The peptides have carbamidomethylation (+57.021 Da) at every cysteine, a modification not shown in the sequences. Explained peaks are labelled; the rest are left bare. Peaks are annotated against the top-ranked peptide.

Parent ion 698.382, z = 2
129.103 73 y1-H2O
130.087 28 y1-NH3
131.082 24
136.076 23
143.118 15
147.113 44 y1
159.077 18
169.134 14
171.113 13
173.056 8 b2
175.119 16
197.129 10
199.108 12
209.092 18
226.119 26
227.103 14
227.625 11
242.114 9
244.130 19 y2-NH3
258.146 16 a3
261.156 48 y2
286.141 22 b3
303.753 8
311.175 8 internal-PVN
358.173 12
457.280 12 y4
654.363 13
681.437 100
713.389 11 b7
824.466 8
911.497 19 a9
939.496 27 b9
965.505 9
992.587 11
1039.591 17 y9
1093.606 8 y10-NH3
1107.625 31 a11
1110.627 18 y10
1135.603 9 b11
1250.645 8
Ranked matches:
1. N(deam)GLATVRPEPVNK (98%)
Mods: deamidation on N1
Formula: C60H102N18O20
Calculated monoisotopic mass: 1394.7518 Da
Explained intensity: 52%
Bonds covered: 7 of 12
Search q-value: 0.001
Stretches of unproven order: N1-G2, T5-R7, P8-E9, P10-V11

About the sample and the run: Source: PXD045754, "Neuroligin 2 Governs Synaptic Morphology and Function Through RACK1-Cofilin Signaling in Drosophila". Organism(s): Drosophila melanogaster. The protease here was trypsin. The mass spectrometer used was Q Exactive, with HCD as the fragmentation method.